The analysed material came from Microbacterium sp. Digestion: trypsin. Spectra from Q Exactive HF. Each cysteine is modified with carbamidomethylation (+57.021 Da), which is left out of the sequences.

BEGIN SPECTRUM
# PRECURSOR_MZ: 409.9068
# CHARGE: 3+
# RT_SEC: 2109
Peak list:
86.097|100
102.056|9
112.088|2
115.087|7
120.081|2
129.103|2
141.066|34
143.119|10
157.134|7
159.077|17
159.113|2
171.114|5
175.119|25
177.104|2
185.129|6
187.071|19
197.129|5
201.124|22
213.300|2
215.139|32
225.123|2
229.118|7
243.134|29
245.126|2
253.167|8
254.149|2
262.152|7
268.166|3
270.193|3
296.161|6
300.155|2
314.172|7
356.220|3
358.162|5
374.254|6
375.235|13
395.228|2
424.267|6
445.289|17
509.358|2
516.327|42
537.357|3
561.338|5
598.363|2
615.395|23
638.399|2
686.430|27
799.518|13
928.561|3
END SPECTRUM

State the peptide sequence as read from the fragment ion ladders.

Precursor m/z = 409.9068, charge = 3+, neutral mass = 1226.699 Da.

y series, C-terminal end first, starting from the mass of water plus a proton (19.018):
y1 175.119: +156.101 = R
y3 374.254: +199.135 = a gap that could be A + K
y4 445.289: +71.035 = A
y5 516.327: +71.038 = A
y6 615.395: +99.068 = V
y7 686.430: +71.035 = A
y8 799.518: +113.088 = L/I
y9 928.561: +129.043 = E
From the last y ion up to MH+: 299.14 = a gap that could be L/I + W

Starting from a proton (1.007), the b series reads from the N-terminus:
b 187.071: +186.064 = a gap that could be W, or A + D, or E + G
b 300.155: +113.084 = L/I

Sequence with mass gaps: <186.064>LELAVAA<199.135>R. Any L could be I.

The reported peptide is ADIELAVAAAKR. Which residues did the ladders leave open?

186.064 = AD (calculated 186.064)
199.135 = AK (calculated 199.132)
Calculated mass 1226.698 Da; observed 1226.699 Da.

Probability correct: 99%
What each peak is: 86.10: L/I immonium, 516.33: y5, 215.14: IE-CO internal, 243.13: IE internal, 686.43: y7, 175.12: y1, 615.40: y6, 201.12: DI-CO internal, 187.07: b2, 159.08: a2, 445.29: y4, 799.52: y8, 143.12: AV-CO internal, 102.06: E immonium, 229.12: DI internal, 314.17: ELA internal, 157.13: LA-CO internal, 185.13: LA internal, 374.25: y3, 296.16: ELA-H2O internal, 171.11: AV internal, 358.16: DIE internal, 356.22: IEL internal, 928.56: y9, 598.36: y6-NH3, 112.09: R-NH3 immonium, 300.16: b3, 225.12: IE-H2O internal